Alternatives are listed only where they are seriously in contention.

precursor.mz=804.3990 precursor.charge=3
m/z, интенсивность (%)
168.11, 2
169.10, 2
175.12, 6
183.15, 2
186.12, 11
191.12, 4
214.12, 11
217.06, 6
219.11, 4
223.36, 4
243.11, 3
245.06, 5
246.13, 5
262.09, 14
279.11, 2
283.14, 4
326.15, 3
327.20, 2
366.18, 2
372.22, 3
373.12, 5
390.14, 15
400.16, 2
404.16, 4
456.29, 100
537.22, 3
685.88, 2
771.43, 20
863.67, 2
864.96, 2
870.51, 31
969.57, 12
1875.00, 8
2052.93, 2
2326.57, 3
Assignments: 175.12 = y1 +R; 456.29 = y4 +PAI; 771.43 = y7 +SLD; 870.51 = y8 +V; 969.57 = y9 +V; 1875.00 = y16; 262.09 = b2 +M(+15.99)N; 390.14 = b3 +Q; 2052.93 = b17; 245.06 = b2-NH3; 326.15 = b3-CH4SO; 373.12 = b3-NH3; 169.10 = int(PA); 243.11 = int(NQ); 404.16 = int(C(+57.02)DK)
Ranked matches: {"M(+15.99)NQFFQNIC(+57.02)DKVVSLDPAIR": "fairly high, 90%"}
Modified residues: oxidation on M1 and carbamidomethylation on C9; Elemental formula: C105H167N29O32S2; Calculated mass: 2410.1773 Da; Precursor mass error: -0.9 ppm; Protein match: Roadblock/LAMTOR2 domain-containing protein (NVIE_016030, A0A060HKV5); Location: 3-22; Species: Nitrososphaera viennensis; Neutral mass: 2410.175 Da; Stretches of unproven order: M1-N2, F5-K11, S14-D16, A18-I19

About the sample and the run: Organism(s): Nitrososphaera viennensis EN76. Sample conditions: strain: EN76; material: cells; treatment: copper limitation (TETA chelator); time: 13 days; extract: TRIzol protein extract. The proteins underwent trypsin digestion. The data come from Q Exactive Plus. The peak lists were processed by MaxQuant, which moves fragments of known charge to their 1+ m/z.